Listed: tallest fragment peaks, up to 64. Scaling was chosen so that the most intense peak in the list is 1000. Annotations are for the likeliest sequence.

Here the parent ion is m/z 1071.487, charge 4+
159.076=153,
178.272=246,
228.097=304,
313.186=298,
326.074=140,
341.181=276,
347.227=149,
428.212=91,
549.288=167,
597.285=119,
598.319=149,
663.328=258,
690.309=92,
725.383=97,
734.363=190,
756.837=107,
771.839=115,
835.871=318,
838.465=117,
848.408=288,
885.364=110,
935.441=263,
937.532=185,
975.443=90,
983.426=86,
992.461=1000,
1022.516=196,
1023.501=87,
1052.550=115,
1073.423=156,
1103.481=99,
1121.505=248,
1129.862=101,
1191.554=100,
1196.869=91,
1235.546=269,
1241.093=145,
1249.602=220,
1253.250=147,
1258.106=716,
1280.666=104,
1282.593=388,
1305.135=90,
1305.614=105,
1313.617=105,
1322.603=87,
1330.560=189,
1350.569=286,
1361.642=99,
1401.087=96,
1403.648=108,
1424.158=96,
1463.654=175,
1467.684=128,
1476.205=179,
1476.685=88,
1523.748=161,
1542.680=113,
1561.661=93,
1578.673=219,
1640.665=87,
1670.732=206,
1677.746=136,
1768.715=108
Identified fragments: 992.461 (y10) | 1258.106 (y23(2+)) | 835.871 (b16-H3PO4(2+)) | 228.097 (b3-H3PO4) | 848.408 (y8) | 1350.569 (y13) | 341.181 (b4-H3PO4) | 1235.546 (y12) | 935.441 (y9) | 663.328 (y6) | 1121.505 (y11) | 1249.602 (y23-NH3(2+)) | 1578.673 (y15) | 1670.732 (b16-H3PO4) | 734.363 (y7) | 1463.654 (y14) | 549.288 (y5) | 159.076 (b2) | 598.319 (b7-H3PO4) | 347.227 (y3) | 1253.250 (y34(3+)) | 326.074 (b3) | 1677.746 (y16) | 597.285 (b12-H3PO4(2+)) | 771.839 (b15-H3PO4(2+)) | 1542.680 (b15-H3PO4) | 1768.715 (b16) | 1313.617 (y24-NH3(2+)) | 1103.481 (y11-H2O) | 1361.642 (b25-H3PO4(2+)) | 725.383 (internal PLEQEK) | 1561.661 (y15-NH3) | 690.309 (b14-H3PO4(2+)) | 428.212 (b5-H3PO4) | 975.443 (y10-NH3) | 1640.665 (b15) | 1322.603 (b13-H3PO4)
Proposed peptide: SAS(+79.97)ISGISDHQQEGYQPLEQEKLVDIDNEGSNANSDSLK (0.80) or S(+79.97)ASISGISDHQQEGYQPLEQEKLVDIDNEGSNANSDSLK (0.10)

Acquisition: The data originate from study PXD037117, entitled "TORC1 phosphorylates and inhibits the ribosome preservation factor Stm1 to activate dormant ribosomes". Species listed for the study: Saccharomyces cerevisiae and Homo sapiens. Sample conditions: extract: phosphopeptides (Fe(III)-IMAC enrichment). Acquisition was done on Orbitrap Fusion Lumos.